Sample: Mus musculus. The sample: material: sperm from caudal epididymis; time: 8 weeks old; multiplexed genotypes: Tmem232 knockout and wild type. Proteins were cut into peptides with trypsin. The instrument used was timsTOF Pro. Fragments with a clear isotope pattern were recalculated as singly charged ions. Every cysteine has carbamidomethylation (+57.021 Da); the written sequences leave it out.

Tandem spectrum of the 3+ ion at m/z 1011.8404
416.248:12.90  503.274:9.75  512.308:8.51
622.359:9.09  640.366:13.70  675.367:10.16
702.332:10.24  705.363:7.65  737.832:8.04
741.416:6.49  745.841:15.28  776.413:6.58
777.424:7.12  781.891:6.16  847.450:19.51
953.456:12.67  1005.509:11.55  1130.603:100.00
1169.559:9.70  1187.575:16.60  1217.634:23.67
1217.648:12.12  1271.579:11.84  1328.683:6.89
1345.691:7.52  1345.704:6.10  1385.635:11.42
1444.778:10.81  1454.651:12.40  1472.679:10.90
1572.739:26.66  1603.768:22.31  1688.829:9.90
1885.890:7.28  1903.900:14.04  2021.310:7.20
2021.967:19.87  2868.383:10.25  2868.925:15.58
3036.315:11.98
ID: LSTPLQTNCTASESVVQSPSVATTASPATK (90%)
PTMs: only the fixed ones; Molecular formula: C126H213N35O49S; Intensity explained: 53%; Protein match: Aminoacyl tRNA synthase complex-interacting multifunctional protein 1 (Aimp1, P31230); Position in protein: 82-111; Precursor neutral mass: 3032.499 Da; Order taken from the database: L1-L5, N8-A11, S12-V16, P19-V21, T24-S26, P27-K30
Fragment assignments:
y4+ 416.248
b5+ 512.308
b6-H2O+ 622.359
b6+ 640.366
y7+ 675.367
b7+ 741.416
y8+ 776.413
y9+ 847.450
y12+ 1130.603
b11-H2O+ 1169.559
b11+ 1187.575
y13+ 1217.634
y14+ 1345.691
b13-H2O+ 1385.635
b14-H2O+ 1472.679
b16+ 1688.829
b18-H2O+ 1885.890
b18+ 1903.900